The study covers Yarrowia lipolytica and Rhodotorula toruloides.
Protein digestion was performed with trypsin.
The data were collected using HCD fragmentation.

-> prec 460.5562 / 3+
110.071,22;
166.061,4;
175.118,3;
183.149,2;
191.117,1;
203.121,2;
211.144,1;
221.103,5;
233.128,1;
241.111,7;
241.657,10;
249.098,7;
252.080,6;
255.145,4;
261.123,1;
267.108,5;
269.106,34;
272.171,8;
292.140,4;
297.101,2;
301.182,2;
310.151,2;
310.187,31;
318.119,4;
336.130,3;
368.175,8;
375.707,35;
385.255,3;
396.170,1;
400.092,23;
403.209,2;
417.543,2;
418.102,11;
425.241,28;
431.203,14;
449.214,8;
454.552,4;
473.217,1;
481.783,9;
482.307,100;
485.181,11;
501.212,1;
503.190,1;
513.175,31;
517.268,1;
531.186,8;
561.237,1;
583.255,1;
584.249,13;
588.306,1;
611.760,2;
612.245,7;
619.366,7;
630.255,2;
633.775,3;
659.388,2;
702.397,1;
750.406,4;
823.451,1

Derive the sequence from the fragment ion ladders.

With m/z 460.5562 and charge 3+, the precursor has a neutral mass of 1378.647 Da.

The y series goes from the C-terminus, and its starting value is water plus a proton (19.018):
y1 175.118: +156.100 = R
y2 272.171: +97.053 = P
y3 385.255: +113.084 = L/I
y4 482.307: +97.052 = P
y5 619.366: +137.059 = H
y6 750.406: +131.040 = M
Remainder from the last y ion to MH+: 629.25 = a gap (residues unknown)

b ions, from the N-terminus, starting at a proton (1.007):
b2 267.108: +266.101 = tentatively E + H, order unknown
b3 418.102: +150.994 = C(+47.98)
b4 531.186: +113.084 = L/I
b5 630.255: +99.069 = V

The steps fix {266.101}C[Trioxidation]LVMHPLPR, where a mass stands for residues that they leave open. Mass does not tell L from I, so L stands for either.

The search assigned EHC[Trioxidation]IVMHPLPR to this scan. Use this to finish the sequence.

- EH: calculated 266.102, observed 266.101
Whole peptide: calculated 1378.649 Da, measured 1378.647.

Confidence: good
Identified fragments: 110.071 -> immonium H, 175.118 -> y1, 183.149 -> internal-PL-CO, 211.144 -> internal-PL, 241.111 -> internal-MH-CO, 241.657 -> y4²⁺, 249.098 -> b2-H2O, 255.145 -> y2-NH3, 267.108 -> b2, 269.106 -> internal-MH, 272.171 -> y2, 310.187 -> y5²⁺, 368.175 -> internal-VMH, 375.707 -> y6²⁺, 385.255 -> y3, 400.092 -> b3-H2O, 417.543 -> y10³⁺, 418.102 -> b3, 425.241 -> y7²⁺, 454.552 -> parent-H2O³⁺, 481.783 -> y8²⁺, 482.307 -> y4, 501.212 -> internal-HC[Trioxidation]IV, 503.190 -> a4, 513.175 -> b4-H2O, 531.186 -> b4, 612.245 -> b5-H2O, 619.366 -> y5, 630.255 -> b5, 750.406 -> y6